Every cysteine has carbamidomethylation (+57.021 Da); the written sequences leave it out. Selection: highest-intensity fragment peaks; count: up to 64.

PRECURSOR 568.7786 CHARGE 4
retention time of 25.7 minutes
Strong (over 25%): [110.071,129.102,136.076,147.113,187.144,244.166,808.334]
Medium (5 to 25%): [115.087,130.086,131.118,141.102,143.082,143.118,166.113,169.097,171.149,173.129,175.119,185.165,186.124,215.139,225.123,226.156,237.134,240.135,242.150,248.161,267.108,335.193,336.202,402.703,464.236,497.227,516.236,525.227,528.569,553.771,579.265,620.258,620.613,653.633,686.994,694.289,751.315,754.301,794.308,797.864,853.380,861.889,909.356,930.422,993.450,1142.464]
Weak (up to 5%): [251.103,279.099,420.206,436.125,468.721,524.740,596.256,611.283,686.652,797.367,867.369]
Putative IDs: {"TLVVHEKEDDLGKGGN(+0.98)DESTK": "99%"}
Modified residues: deamidation on N16; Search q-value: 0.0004; Protein match: Superoxide dismutase [Cu-Zn] (SOD1, P09212); Species: Oryctolagus cuniculus; Order not shown by the fragments: T1-L2, K7-D9
Identified fragments: a2 187.144 | y1-H2O 129.102 | y8 808.334 | imm(H) 110.071 | y1 147.113 | b2 215.139 | y17^3 620.613 | y1-NH3 130.086 | internal-GK 186.124 | y5 579.265 | y11^2 553.771 | y10 993.450 | y7 751.315 | y4 464.236 | internal-HE 267.108 | internal-VVH 336.202 | y16^2 861.889 | y3 335.193 | internal-VH 237.134 | y2 248.161 | y15^2 iso1 797.864 | y18^3 653.633 | y16-NH3^2 853.380 | y6 694.289 | y17^2 930.422 | y10^2 497.227 | y9^2 468.721 | y15^2 797.367 | y12^2 611.283

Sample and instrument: Sample source (organism): Oryctolagus cuniculus. Brain tissue EVs isolated by differential centrifugation and size exclusion chromatography; SDS solubilization, trypsin/LysC digestion, C18 desalting; nanoLC-MS/MS on Orbitrap Exploris 240, 110 min gradient, label-free. Sample conditions: material: brain-derived extracellular vesicles. The protease used was trypsin. Instrument used: Orbitrap Exploris 240.